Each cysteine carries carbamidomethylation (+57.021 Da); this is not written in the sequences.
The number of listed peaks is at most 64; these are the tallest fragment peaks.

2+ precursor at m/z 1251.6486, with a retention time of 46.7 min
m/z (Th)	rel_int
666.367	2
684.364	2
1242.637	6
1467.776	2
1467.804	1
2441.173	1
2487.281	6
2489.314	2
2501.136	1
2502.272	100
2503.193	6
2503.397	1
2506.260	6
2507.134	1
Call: NNIITQPWSPLGNGNAGLLEHEK - 0.60
Precursor neutral mass: 2501.283 Da
Fragment annotation:
  666.367 b6-H2O
  684.364 b6
  1242.637 precursor-H2O²⁺
  2502.272 precursor

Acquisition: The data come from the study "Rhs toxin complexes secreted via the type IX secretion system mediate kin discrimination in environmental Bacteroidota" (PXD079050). Species: Chryseobacterium nematophagum. Sample details: material: culture supernatant (secreted proteins); time: overnight culture; extract: TCA precipitation. Proteolysis was carried out with trypsin. Instrument of acquisition: timsTOF HT.